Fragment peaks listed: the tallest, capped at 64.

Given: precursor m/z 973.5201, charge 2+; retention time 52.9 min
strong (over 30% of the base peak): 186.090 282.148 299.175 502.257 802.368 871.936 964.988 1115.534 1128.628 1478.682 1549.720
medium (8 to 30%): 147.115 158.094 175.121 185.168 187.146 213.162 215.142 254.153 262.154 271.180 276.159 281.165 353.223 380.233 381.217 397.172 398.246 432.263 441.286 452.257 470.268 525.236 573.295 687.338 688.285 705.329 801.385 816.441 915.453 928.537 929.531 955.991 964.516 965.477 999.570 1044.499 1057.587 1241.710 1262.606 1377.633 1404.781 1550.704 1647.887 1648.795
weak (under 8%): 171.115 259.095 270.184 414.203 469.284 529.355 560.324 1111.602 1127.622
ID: (+57.02)-QIDQYLAQLQQQGISR [about even, 60%]
Fragment assignments:
175.121 y1+
262.154 y2+
432.263 y4+
560.324 y5+
816.441 y7+
929.531 y8+
1057.587 y9+
1128.628 y10+
1241.710 y11+
1404.781 y12+
186.090 b1+
299.175 b2+
414.203 b3+
705.329 b5+
1111.602 y10-NH3+
281.165 b2-H2O+
282.148 b2-NH3+
397.172 b3-NH3+
525.236 b4-NH3+
801.385 b6-NH3+
158.094 a1+
271.180 a2+
964.516 precursor-H2O++
171.115 internal-GI

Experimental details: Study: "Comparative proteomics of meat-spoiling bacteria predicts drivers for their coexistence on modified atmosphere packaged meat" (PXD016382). The sample: material: bacterial cells; medium: meat simulation medium; time: exponential growth phase. Peptides were produced with trypsin as the protease. MS2 spectra: HCD, acquired on Q Exactive HF-X.